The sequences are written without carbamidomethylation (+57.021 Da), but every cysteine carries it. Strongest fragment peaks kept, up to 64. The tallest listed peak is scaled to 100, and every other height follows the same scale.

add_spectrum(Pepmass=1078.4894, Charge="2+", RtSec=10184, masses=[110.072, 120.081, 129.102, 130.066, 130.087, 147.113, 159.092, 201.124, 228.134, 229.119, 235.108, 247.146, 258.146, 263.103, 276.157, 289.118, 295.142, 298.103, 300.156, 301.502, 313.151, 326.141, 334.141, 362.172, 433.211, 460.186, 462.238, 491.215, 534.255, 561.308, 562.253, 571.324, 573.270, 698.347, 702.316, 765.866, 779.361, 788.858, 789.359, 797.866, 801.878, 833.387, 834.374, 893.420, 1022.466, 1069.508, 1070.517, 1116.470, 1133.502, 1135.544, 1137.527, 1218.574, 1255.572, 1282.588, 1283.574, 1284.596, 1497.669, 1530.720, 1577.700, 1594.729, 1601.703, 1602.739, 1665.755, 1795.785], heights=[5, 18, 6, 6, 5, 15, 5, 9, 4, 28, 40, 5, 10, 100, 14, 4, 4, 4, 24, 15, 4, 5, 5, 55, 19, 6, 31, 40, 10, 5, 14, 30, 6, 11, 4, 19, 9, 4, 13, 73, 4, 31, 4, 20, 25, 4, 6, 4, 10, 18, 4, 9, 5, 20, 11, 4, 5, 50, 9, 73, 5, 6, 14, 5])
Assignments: 147.11 y_1 +K, 276.16 y_2 +E, 462.24 y_3 +W, 561.31 y_4 +V, 893.42 y_6 +NW(+31.99), 1022.47 y_7 +E, 1135.54 y_8 +L, 1282.59 y_9 +M(+15.99), 1497.67 y_11 +SQ, 1594.73 y_12 +P, 797.87 y_12++, 1665.76 y_13 +A, 833.39 y_13++, 263.10 b_2 +DF, 362.17 b_3 +V, 491.22 b_4 +E, 562.25 b_5 +A, 129.10 y_1-H2O, 130.09 y_1-NH3, 258.15 y_2-H2O, 1530.72 y_12-CH4SO, 1577.70 y_12-NH3, 765.87 y_12-CH4SO++, 788.86 y_12-H2O++, 789.36 y_12-NH3++, 1070.52 b_10-CH4SO, 235.11 a_2, 534.26 a_5, 201.12 internal VE-CO, 229.12 internal VE, 247.15 internal FV, 295.14 internal PSQ-H2O, 300.16 internal VEA, 313.15 internal PSQ, 460.19 internal PSQM(+15.99), 573.27 internal PSQM(+15.99)L, 702.32 internal PSQM(+15.99)LE, 120.08 imm. F, 159.09 imm. W
Peptide matches:
* DFVEAPSQM(+15.99)LENW(+31.99)VWEK (high, 90%)
PTMs: oxidation on M9 and dioxidation on W13; Formula: C97H138N22O32S; Calculated mass: 2154.9568 Da; Intensity explained: 81%; Neutral mass: 2154.964 Da

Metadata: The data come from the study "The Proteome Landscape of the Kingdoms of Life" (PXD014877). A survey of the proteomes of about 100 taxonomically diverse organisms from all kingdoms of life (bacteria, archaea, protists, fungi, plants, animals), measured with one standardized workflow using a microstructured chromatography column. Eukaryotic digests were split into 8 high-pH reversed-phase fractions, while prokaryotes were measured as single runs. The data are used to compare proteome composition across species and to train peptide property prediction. Experimental condition: organism: Gallus gallus; fraction: high-pH fraction 7. Peptides were generated by digestion with trypsin. The measurements used Q Exactive as the mass spectrometer and HCD for fragmentation.